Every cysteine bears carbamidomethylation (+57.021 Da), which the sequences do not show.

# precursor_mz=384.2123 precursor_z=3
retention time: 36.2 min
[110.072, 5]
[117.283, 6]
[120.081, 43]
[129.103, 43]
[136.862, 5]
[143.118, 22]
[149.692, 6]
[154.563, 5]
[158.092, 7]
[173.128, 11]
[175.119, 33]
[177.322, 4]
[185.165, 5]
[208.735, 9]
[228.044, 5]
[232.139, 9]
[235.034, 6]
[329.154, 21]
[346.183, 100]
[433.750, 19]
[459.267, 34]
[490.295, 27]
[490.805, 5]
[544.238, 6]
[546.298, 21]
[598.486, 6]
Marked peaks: 120.081 -> immonium F; 158.092 -> y1-17; 175.119 -> y1; 232.139 -> y2; 329.154 -> y3-17; 346.183 -> y3; 459.267 -> y4; 546.298 -> y5
Best match: FKTDLSINGR
P(correct): 0.98
Modified residues: none
Chemical formula: C50H83N15O16
Calculated mass: 1149.6142 Da
Mass error: +0.7 ppm
Intensity explained: 58%
Bond coverage: 5 of 9
Organism: Homo sapiens
Residues the ladder does not order: F1-L5

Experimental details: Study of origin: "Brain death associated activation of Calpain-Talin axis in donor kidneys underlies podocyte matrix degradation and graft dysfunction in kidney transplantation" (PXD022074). Sample: Homo sapiens. The sample was digested using trypsin. For these measurements the instrument was Q Exactive HF.